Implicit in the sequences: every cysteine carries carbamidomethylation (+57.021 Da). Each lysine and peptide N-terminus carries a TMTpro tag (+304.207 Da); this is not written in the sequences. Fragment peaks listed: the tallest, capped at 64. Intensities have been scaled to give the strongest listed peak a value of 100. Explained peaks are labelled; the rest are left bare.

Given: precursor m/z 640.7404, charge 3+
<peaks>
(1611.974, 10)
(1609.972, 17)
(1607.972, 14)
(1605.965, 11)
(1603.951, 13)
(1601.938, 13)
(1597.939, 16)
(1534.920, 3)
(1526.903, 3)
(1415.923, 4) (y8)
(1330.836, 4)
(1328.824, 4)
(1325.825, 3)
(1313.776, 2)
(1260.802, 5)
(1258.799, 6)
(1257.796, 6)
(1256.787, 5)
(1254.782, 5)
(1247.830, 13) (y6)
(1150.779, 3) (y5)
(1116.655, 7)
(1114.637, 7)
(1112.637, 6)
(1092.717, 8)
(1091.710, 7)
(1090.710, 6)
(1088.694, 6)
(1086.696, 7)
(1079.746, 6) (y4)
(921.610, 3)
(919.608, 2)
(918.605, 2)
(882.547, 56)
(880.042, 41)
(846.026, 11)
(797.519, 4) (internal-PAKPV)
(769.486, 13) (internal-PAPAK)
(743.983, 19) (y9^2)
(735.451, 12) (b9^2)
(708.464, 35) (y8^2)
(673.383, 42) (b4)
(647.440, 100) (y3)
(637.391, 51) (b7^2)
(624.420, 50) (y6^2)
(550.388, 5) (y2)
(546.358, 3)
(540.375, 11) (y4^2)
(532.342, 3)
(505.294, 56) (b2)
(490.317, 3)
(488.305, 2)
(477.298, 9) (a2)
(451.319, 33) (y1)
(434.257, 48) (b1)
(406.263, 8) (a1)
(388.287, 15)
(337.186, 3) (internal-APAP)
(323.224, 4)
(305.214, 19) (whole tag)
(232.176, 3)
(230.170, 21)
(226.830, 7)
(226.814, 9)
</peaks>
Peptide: EAPAPAKPVK
Certainty: 0.99
Mods: only the fixed ones | Elemental formula: C70[13C]21H153N15[15N]6O22 | Calculated mass: 1919.2026 Da | Cleavages seen: 8 of 9 | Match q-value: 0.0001 | Source protein: Uncharacterized protein (Bd0952, Q6MPA7) | Position in protein: 73-82 | Taxon: Bdellovibrio bacteriovorus | Measured neutral mass: 1919.199 Da | Residues whose order the peaks leave open: P3-A4

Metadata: Organism: Bdellovibrio bacteriovorus HD100. Experimental condition: strain: HD100 and K-12 MG1655; material: cell pellet; genotype: wild type; medium: Ca/HEPES buffer. Digested with trypsin. Acquisition instrument: Orbitrap Fusion Lumos.